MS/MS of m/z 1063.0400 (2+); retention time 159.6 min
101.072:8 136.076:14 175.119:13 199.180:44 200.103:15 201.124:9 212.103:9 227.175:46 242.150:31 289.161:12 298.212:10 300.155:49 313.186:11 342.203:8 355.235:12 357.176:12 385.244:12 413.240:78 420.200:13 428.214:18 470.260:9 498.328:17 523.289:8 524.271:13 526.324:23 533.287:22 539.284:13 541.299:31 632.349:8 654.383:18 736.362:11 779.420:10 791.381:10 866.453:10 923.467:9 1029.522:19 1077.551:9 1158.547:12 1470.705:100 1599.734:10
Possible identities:
1. LIADLQPNTEYSFVLMNR as its M+1 isotope - highly likely
Modifications: none; Formula: C95H150N24O29S; Backbone bonds with an ion: 14 of 17; From protein: Receptor-type tyrosine-protein phosphatase F (PTPRF, P10586); Neutral mass: 2124.065 Da (M+1 peak); Order not shown by the fragments: P7-T9
Explained peaks:
101.072 8 imm(Q)
136.076 14 imm(Y)
175.119 13 y1+
199.180 44 a2+
200.103 15 ?
201.124 9 ?
212.103 9 int PN
227.175 46 b2+
242.150 31 int LQ
289.161 12 y2+
298.212 10 b3+
300.155 49 int IAD
313.186 11 ?
342.203 8 ?
355.235 12 ?
357.176 12 int DLQ
385.244 12 a4+
413.240 78 b4+
420.200 13 y3+
428.214 18 int ADLQ
470.260 9 ?
498.328 17 a5+
523.289 8 ?
524.271 13 ?
526.324 23 b5+
533.287 22 y4+
539.284 13 ?
541.299 31 ?
632.349 8 y5+
654.383 18 b6+
736.362 11 ?
779.420 10 y6+
791.381 10 y13-NH3++
866.453 10 y7+
923.467 9 ?
1029.522 19 y8+
1077.551 9 b10-H2O+
1158.547 12 y9+
1470.705 100 y12+
1599.734 10 ?

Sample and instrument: The sample analysed here came from Homo sapiens. Sample details: material: prostate tissue, formalin-fixed paraffin-embedded; method: Super-SILAC spike-in standard, SAX fractionation, Q Exactive; extract: whole cell protein extract, FASP digest. Proteins were digested with trypsin. Fragmentation type: HCD.